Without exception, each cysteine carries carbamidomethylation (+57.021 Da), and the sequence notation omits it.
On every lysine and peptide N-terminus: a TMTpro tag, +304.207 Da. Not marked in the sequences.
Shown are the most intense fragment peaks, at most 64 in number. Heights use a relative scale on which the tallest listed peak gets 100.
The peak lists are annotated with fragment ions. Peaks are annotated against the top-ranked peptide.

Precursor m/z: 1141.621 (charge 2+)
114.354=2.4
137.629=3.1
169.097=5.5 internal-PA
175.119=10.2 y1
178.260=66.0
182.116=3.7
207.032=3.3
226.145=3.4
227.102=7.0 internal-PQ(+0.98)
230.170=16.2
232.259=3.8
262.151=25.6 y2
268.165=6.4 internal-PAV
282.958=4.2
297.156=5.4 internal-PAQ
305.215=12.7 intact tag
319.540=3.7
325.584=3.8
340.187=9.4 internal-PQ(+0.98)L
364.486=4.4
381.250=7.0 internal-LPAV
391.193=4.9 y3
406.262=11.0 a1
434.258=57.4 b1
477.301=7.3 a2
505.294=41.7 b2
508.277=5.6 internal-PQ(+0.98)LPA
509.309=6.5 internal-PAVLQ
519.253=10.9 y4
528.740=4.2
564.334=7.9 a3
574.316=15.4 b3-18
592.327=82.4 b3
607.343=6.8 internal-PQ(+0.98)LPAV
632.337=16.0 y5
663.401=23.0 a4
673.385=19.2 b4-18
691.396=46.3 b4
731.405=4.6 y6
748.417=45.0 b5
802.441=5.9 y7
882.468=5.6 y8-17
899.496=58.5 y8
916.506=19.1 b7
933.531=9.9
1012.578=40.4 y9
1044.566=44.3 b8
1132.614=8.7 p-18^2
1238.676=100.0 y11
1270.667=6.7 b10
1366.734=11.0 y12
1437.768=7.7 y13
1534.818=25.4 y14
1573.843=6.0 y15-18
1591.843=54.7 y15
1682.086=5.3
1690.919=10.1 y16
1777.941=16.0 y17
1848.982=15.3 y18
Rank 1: EASVGPAQPQ(+0.98)LPAVLQESR
ID confidence: very strong
Monoisotopic mass: 2281.2239 Da; Matched intensity: 87%; Protein: 2-oxoglutarate dehydrogenase-like, mitochondrial (Ogdhl, E9Q7L0); Species: Mus musculus; Measured neutral mass: 2281.227 Da

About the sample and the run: The sample derives from Mus musculus. Digestion: trypsin. Spectra from Orbitrap Fusion Lumos, fragmentation method HCD.